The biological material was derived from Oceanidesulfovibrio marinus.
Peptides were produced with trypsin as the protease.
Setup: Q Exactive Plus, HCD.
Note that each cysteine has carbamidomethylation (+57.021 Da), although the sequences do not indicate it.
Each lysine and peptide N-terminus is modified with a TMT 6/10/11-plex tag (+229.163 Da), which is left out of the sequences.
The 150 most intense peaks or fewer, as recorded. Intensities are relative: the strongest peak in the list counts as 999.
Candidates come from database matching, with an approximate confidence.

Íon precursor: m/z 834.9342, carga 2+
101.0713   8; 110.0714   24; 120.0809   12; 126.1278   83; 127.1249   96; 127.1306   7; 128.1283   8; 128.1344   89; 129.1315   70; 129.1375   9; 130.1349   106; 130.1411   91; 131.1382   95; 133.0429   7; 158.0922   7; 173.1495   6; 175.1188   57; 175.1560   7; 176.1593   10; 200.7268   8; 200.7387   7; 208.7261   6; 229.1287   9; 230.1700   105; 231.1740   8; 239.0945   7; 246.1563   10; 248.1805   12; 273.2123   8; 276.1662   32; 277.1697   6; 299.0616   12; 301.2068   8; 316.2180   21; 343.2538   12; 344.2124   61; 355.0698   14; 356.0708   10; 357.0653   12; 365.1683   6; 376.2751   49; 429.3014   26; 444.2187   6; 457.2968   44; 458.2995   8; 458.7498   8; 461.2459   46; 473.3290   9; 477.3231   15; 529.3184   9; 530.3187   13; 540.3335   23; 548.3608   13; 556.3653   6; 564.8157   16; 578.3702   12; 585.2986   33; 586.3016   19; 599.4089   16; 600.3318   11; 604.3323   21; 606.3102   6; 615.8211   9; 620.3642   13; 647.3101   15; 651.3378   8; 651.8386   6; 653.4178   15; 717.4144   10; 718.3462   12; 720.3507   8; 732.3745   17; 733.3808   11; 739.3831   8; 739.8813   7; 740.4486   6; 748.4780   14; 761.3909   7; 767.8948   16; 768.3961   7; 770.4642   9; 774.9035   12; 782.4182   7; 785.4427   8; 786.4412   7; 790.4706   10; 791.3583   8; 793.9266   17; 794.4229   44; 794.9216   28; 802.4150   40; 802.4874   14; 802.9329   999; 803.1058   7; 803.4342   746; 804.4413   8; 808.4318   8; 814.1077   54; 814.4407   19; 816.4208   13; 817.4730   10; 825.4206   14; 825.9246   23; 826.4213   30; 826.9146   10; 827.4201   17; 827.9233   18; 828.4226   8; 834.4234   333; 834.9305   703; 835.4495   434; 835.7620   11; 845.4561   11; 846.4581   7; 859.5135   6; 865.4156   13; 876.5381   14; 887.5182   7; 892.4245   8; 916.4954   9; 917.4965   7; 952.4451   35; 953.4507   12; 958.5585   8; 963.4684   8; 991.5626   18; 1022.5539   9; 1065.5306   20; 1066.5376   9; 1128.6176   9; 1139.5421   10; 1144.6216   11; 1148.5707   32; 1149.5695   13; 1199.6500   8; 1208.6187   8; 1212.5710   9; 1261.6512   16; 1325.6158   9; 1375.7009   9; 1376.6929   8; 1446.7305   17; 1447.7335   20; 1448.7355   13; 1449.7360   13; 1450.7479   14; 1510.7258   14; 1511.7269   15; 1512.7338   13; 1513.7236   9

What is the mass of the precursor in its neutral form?
1667.854 Da. Working: subtract the proton mass 1.00728 from the m/z, then multiply by 2.

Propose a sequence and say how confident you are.
NLM[+15.9949]ISFAGESQAR [0.99]

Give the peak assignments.
imm Q = 101.0713, imm F = 120.0809, reporter = 126.1278, reporter = 127.1249, reporter = 127.1306, reporter = 128.1283, reporter = 128.1344, reporter = 129.1315, reporter = 129.1375, reporter = 130.1349, reporter = 130.1411, reporter = 131.1382, y1-NH3+ = 158.0922, y1+ = 175.1188, y2-NH3+ = 229.1287, tag ion = 230.1700, tag ion isotope = 231.1740, y2+ = 246.1563, a1+ = 316.2180, b1+ = 344.2124, a2+ = 429.3014, y4-NH3+ = 444.2187, b2+ = 457.2968, b2+ isotope = 458.2995, y4+ = 461.2459, b3-CH4SO+ = 540.3335, b3+ = 604.3323, y6+ = 647.3101, b4-CH4SO+ = 653.4178, b4+ = 717.4144, y7+ = 718.3462, b5-CH4SO+ = 740.4486, p-CH4SO++ = 802.9329, p-CH4SO++ isotope = 803.4342, p-H2O++ = 825.9246, p-NH3++ = 826.4213, p++ = 834.9305, y8+ = 865.4156, b6-CH4SO+ = 887.5182, y9+ = 952.4451, y9+ isotope = 953.4507, b7-CH4SO+ = 958.5585, b7+ = 1022.5539, y10+ = 1065.5306, y10+ isotope = 1066.5376, b9-CH4SO+ = 1144.6216, y11-CH4SO+ = 1148.5707, y11-CH4SO+ isotope = 1149.5695, b9+ = 1208.6187, y11+ = 1212.5710, y12-CH4SO+ = 1261.6512
Apparently also in the isolation window: ASM[+15.9949]DEIAQTIAHDQGLTTK, 3+, precursor 835.44. Ions: y1+ = 376.2751, y2+ = 477.3231, y3+ = 578.3702, y5+ = 748.4780, y6+ = 876.5381, b6+ = 892.4245, b7+ = 963.4684, y7+ = 991.5626, y8+ = 1128.6176, y9+ = 1199.6500, b11+ = 1376.6929